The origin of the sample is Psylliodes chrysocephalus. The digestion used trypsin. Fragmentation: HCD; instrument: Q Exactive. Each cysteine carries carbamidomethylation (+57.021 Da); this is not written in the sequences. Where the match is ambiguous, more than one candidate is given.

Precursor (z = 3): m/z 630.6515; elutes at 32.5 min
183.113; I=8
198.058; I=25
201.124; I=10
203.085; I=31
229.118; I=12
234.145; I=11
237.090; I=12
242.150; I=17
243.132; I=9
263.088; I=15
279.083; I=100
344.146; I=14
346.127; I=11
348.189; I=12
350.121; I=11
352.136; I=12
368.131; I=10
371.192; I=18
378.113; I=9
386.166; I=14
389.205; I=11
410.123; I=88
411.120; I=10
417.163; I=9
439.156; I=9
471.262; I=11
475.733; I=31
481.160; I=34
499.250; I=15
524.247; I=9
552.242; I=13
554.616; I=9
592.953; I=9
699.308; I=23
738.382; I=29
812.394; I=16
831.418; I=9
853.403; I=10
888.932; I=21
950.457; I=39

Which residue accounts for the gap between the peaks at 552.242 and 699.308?
Gap of 147.066 observed, consistent with residue mass 147.068 for phenylalanine (F).

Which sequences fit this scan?
LDDAHFLKPDYNINSK
Probability correct: 99%

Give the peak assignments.
201.12 = a2 | 229.12 = b2 | 234.15 = y2 | 344.15 = b3 | 348.19 = y3 | 439.16 = int DDAH | 475.73 = y8++ | 524.25 = a5 | 552.24 = b5 | 554.62 = y14+++ | 592.95 = y15+++ | 699.31 = b6 | 738.38 = y6 | 812.39 = b7 | 831.42 = y14++ | 853.40 = y7 | 888.93 = y15++ | 950.46 = y8